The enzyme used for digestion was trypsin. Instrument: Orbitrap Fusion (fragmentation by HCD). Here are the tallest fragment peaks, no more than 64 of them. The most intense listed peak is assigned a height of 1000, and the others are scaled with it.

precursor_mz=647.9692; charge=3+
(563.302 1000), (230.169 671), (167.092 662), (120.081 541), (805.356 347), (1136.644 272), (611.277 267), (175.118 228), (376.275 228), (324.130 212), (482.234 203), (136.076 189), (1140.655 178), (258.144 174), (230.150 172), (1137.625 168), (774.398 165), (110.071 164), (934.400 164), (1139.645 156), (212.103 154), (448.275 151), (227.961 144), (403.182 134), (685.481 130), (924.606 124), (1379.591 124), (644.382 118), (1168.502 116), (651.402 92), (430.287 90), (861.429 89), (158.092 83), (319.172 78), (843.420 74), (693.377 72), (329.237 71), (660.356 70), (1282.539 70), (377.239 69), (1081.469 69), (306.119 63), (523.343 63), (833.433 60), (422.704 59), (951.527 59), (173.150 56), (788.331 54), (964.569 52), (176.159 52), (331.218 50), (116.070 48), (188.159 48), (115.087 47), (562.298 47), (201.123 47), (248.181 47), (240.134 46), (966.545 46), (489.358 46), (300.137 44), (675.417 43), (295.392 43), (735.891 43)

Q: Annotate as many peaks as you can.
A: y1 = 175.118; y3 = 319.172; y4 = 482.234; y5 = 611.277; y6 = 805.356; y6(2+) = 403.182; y7 = 934.400; y8 = 1081.469; y9 = 1168.502; y10 = 1282.539; y11 = 1379.591; b1 = 377.239; b2 = 448.275; b3 = 563.302; b4 = 660.356; b5 = 774.398; b6 = 861.429; y1-17 = 158.092; y6-17 = 788.331; b6-18 = 843.420; a6 = 833.433; internal PN = 212.103; internal EH[+57.0215]-18 = 306.119; internal EH[+57.0215] = 324.130; H immonium = 110.071; F immonium = 120.081; Y immonium = 136.076; intact tag = 230.169

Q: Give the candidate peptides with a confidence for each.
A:
1. [+229.1629]-FADPNSFEH[+57.0215]EYGSR [very likely, 90%]